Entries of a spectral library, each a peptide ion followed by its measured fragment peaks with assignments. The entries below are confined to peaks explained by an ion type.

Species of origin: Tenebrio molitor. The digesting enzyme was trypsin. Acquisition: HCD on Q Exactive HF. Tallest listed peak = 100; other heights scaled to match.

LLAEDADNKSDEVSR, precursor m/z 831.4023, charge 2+
Mz:173.092 | intensity:5.9 | id:int. AE-CO
Mz:175.119 | intensity:19.2 | id:y1
Mz:185.129 | intensity:9.4 | id:int. LA
Mz:199.181 | intensity:86.0 | id:a2
Mz:201.087 | intensity:14.9 | id:int. AE
Mz:227.175 | intensity:80.0 | id:b2
Mz:245.123 | intensity:4.3 | id:y2-NH3
Mz:262.151 | intensity:17.9 | id:y2
Mz:298.212 | intensity:24.7 | id:b3
Mz:314.171 | intensity:8.6 | id:int. LAE
Mz:316.114 | intensity:19.0 | id:int. AED
Mz:361.220 | intensity:16.5 | id:y3
Mz:387.151 | intensity:6.0 | id:int. AEDA
Mz:427.257 | intensity:7.5 | id:b4
Mz:429.199 | intensity:10.6 | id:int. LAED
Mz:467.734 | intensity:9.3 | id:y8++
Mz:472.247 | intensity:6.0 | id:y4-H2O
Mz:490.262 | intensity:39.6 | id:y4
Mz:542.284 | intensity:8.6 | id:b5
Mz:560.765 | intensity:19.9 | id:y10++
Mz:605.290 | intensity:16.2 | id:y5
Mz:609.768 | intensity:5.6 | id:y11-NH3++
Mz:618.278 | intensity:21.4 | id:y11++
Mz:673.797 | intensity:12.4 | id:y12-H2O++
Mz:682.800 | intensity:30.8 | id:y12++
Mz:692.322 | intensity:66.7 | id:y6
Mz:709.315 | intensity:6.7 | id:y13-H2O++
Mz:709.811 | intensity:8.3 | id:y13-NH3++
Mz:718.319 | intensity:100.0 | id:y13++
Mz:766.347 | intensity:5.4 | id:y14-NH3++
Mz:774.861 | intensity:37.1 | id:y14++
Mz:820.417 | intensity:26.7 | id:y7
Mz:822.402 | intensity:14.5 | id:p-H2O++
Mz:822.894 | intensity:19.7 | id:p-NH3++
Mz:917.436 | intensity:7.4 | id:y8-NH3
Mz:934.460 | intensity:51.5 | id:y8
Mz:1032.455 | intensity:5.9 | id:y9-NH3
Mz:1049.486 | intensity:42.6 | id:y9
Mz:1120.524 | intensity:45.9 | id:y10
Mz:1172.538 | intensity:7.1 | id:b11
Mz:1218.534 | intensity:9.3 | id:y11-NH3
Mz:1235.552 | intensity:51.1 | id:y11
Mz:1346.594 | intensity:6.2 | id:y12-H2O
Mz:1364.597 | intensity:28.4 | id:y12
Mz:1417.619 | intensity:6.1 | id:y13-H2O
Mz:1418.613 | intensity:8.3 | id:y13-NH3
Mz:1435.630 | intensity:52.3 | id:y13
Assignment confidence: confident, 99%

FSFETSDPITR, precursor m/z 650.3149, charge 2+
Mz:120.081 | intensity:100.0 | id:F immonium
Mz:175.119 | intensity:8.0 | id:y1
Mz:207.113 | intensity:32.0 | id:a2
Mz:213.087 | intensity:2.2 | id:int. DP
Mz:217.098 | intensity:6.8 | id:b2-H2O
Mz:235.108 | intensity:21.2 | id:b2
Mz:249.123 | intensity:13.8 | id:int. FE-CO
Mz:259.142 | intensity:2.2 | id:y2-NH3
Mz:276.167 | intensity:3.6 | id:y2
Mz:277.118 | intensity:14.7 | id:int. FE
Mz:360.157 | intensity:1.9 | id:int. FET-H2O
Mz:364.165 | intensity:12.2 | id:b3-H2O
Mz:378.166 | intensity:2.1 | id:int. FET
Mz:469.278 | intensity:4.8 | id:y4-NH3
Mz:483.224 | intensity:2.1 | id:a4
Mz:486.304 | intensity:95.8 | id:y4
Mz:511.219 | intensity:1.5 | id:b4
Mz:524.258 | intensity:3.7 | id:y9-H2O++
Mz:601.330 | intensity:6.6 | id:y5
Mz:688.362 | intensity:18.9 | id:y6
Mz:771.397 | intensity:1.6 | id:y7-H2O
Mz:789.411 | intensity:46.3 | id:y7
Mz:900.442 | intensity:8.1 | id:y8-H2O
Mz:918.453 | intensity:28.4 | id:y8
Mz:1047.511 | intensity:1.8 | id:y9-H2O
Mz:1065.521 | intensity:17.8 | id:y9
Mz:1134.540 | intensity:2.2 | id:y10-H2O
Mz:1152.555 | intensity:10.5 | id:y10
Assignment confidence: confident, 99%

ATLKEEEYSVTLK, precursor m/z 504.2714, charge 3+
Mz:129.102 | intensity:100.0 | id:y1-H2O
Mz:130.086 | intensity:19.7 | id:y1-NH3
Mz:136.076 | intensity:84.9 | id:Y immonium
Mz:145.097 | intensity:28.8 | id:a2
Mz:147.113 | intensity:40.0 | id:y1
Mz:173.092 | intensity:20.0 | id:b2
Mz:242.186 | intensity:12.4 | id:y2-H2O
Mz:260.196 | intensity:18.5 | id:y2
Mz:270.145 | intensity:7.3 | id:int. SVT-H2O
Mz:288.156 | intensity:6.8 | id:int. SVT
Mz:361.244 | intensity:27.6 | id:y3
Mz:371.230 | intensity:6.0 | id:int. LKE
Mz:460.313 | intensity:12.5 | id:y4
Mz:516.229 | intensity:7.4 | id:int. KEEE
Mz:547.346 | intensity:34.1 | id:y5
Mz:613.321 | intensity:11.3 | id:y10++
Mz:669.860 | intensity:5.4 | id:y11++
Mz:672.356 | intensity:10.5 | id:b6
Mz:710.410 | intensity:19.3 | id:y6
Mz:801.402 | intensity:11.9 | id:b7
Mz:968.493 | intensity:8.2 | id:y8
Mz:1079.535 | intensity:8.6 | id:y9-H2O
Mz:1097.534 | intensity:17.1 | id:y9
Assignment confidence: confident, 99%